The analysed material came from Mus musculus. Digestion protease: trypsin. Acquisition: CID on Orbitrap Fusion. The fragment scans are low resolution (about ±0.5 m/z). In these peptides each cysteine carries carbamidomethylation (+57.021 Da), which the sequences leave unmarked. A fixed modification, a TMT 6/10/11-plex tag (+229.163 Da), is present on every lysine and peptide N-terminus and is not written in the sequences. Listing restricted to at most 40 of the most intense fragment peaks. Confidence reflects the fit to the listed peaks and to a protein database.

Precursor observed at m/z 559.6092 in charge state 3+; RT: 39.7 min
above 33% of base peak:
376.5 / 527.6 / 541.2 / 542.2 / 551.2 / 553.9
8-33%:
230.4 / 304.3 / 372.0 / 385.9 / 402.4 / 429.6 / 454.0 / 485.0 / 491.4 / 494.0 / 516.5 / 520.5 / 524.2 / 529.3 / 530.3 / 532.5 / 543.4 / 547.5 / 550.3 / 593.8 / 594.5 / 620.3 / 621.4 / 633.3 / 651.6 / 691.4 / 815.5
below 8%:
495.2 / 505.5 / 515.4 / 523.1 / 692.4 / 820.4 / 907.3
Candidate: GDSSGHSEAEDK
Reliability: 99%
Close rivals: none in contention
PTMs: only the fixed ones
Molecular formula: C62[13C]8H111N17[15N]2O28
Calculated monoisotopic mass: 1675.8055 Da
Precursor error: +0.2 ppm
Bonds covered: 9 of 11
Source protein: Cell adhesion molecule-related/down-regulated by oncogenes (Cdon, Q32MD9)
Position in protein: 1197-1208
Protein's organism: Mus musculus
Order taken from the database: G1-D2
Fragment assignments:
376.5  y1
385.9  b6²⁺
402.4  b2
429.6  b7²⁺
485.0  b8-H2O²⁺
491.4  y2
494.0  b8²⁺
520.5  b9-H2O²⁺
523.1  y7²⁺
529.3  b9²⁺
551.2  y8²⁺
553.9  prec-H2O³⁺
593.8  b10²⁺
620.3  y3
621.4  y3 13C
633.3  b5
651.6  b11²⁺
691.4  y4
692.4  y4 13C
820.4  y5